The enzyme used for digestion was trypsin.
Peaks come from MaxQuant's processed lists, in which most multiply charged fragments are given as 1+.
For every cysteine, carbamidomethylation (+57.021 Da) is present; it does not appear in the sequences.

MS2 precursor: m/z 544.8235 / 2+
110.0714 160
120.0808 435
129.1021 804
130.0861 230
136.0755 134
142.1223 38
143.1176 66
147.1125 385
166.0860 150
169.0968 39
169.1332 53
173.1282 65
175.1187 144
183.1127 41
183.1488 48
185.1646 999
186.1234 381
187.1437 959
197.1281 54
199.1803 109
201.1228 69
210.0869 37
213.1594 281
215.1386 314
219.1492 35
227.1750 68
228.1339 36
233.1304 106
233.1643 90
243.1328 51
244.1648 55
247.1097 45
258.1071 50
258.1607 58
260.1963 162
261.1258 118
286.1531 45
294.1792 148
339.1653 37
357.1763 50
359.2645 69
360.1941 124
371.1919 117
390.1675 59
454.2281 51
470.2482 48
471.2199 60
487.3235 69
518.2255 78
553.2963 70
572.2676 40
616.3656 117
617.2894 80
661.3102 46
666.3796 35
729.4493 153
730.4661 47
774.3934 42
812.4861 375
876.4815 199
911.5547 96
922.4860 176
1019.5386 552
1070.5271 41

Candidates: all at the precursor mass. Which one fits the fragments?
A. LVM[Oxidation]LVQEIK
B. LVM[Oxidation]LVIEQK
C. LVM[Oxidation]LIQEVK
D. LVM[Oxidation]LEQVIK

D, LVM[Oxidation]LEQVIK.

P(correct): 0.99
Identified fragments: {"129.1021": "y1-H2O", "130.0861": "y1-NH3", "147.1125": "y1", "185.1646": "a2", "213.1594": "b2", "244.1648": "y4^2", "260.1963": "y2", "339.1653": "internal-EQV-H2O", "357.1763": "internal-EQV", "359.2645": "y3", "360.1941": "b3", "371.1919": "internal-LEQ", "390.1675": "internal-M[Oxidation]LE", "487.3235": "y4", "518.2255": "internal-M[Oxidation]LEQ", "616.3656": "y5", "666.3796": "b6-CH4SO", "729.4493": "y6", "812.4861": "y7-CH4SO", "876.4815": "y7", "911.5547": "y8-CH4SO"}